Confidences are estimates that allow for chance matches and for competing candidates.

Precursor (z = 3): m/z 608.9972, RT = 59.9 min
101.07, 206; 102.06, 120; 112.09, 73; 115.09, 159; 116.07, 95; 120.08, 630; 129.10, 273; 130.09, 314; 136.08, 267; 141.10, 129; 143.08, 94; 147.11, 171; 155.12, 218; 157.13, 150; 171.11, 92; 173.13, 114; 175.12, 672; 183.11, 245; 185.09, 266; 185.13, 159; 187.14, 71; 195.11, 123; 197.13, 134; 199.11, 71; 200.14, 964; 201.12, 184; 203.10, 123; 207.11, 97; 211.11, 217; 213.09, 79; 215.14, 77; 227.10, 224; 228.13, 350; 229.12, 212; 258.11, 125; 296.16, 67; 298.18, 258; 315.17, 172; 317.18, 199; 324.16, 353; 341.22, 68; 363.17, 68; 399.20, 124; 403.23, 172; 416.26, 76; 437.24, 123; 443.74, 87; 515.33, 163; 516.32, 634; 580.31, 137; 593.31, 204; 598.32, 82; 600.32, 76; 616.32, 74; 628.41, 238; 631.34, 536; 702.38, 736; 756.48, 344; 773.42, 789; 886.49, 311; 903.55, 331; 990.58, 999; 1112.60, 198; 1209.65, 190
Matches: {"TTLAQTPPELAADIVER": "99%"}
Molecular formula: C79H133N21O28; Mass error: +3.8 ppm; Explained intensity: 39%; Cleavages seen: 10 of 16; Stretches of unproven order: L3-T6, P8-E9, V15-E16
Peak identities: immonium Q = 101.07; immonium E = 102.06; immonium R-17 = 112.09; y(1) = 175.12; b(2)-18 = 185.09; b(2) = 203.10; int AAD = 258.11; int TPP = 296.16; b(3)-18 = 298.18; int PPE = 324.16; y(3) = 403.23; int PPEL = 437.24; y(4) = 516.32; b(6)-18 = 598.32; y(5) = 631.34; y(6) = 702.38; y(7) = 773.42; y(8) = 886.49; y(10) = 1112.60; y(11) = 1209.65
Likely also present: NLSFQLVQLR/2 at m/z 609.36, with b(2) = 228.13; b(3) = 315.17; y(3) = 416.26; y(4) = 515.33; y(5) = 628.41; y(7) = 903.55; y(8) = 990.58

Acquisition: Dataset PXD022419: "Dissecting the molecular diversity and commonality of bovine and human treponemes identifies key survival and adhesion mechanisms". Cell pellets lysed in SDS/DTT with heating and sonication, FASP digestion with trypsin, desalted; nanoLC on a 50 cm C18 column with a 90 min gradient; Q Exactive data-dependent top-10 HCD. The sample: material: cell pellet. Digestion enzyme: trypsin. Spectra were acquired on Q Exactive.